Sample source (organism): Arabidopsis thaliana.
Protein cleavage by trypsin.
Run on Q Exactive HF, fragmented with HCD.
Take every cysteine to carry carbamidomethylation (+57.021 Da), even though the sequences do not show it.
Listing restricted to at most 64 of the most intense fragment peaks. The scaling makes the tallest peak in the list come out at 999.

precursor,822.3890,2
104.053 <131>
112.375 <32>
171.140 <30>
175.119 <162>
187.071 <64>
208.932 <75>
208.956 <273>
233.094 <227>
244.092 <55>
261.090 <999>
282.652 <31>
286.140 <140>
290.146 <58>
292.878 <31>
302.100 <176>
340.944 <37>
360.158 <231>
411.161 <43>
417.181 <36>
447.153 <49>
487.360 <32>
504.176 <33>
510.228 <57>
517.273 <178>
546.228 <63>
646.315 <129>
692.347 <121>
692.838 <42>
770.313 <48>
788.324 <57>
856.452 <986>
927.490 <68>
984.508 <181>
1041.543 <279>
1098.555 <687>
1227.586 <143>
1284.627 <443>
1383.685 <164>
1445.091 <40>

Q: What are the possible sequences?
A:
1) MEVGEGGGAPIEQVDR	confident, 99%

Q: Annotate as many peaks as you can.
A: 104.053 is imm. M, 175.119 is y1, 187.071 is int GE, 233.094 is a2, 244.092 is int GEG, 261.090 is b2, 286.140 is int EVG, 290.146 is y2, 360.158 is b3, 417.181 is b4, 517.273 is y4, 546.228 is b5, 646.315 is y5, 692.347 is y14^2+, 770.313 is b9-18, 788.324 is b9, 856.452 is y7, 927.490 is y8, 984.508 is y9, 1098.555 is y11, 1227.586 is y12, 1284.627 is y13, 1383.685 is y14

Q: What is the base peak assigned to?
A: m/z 261.090 is identified as b2, representing the first 2 residues (ME), charge 1+.

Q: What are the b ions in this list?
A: b2, b3, b4, b5 and b9.

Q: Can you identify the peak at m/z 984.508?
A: Ion: y9. m/z: 984.508. Corresponds to the last 9 residues (GAPIEQVDR), charge 1+.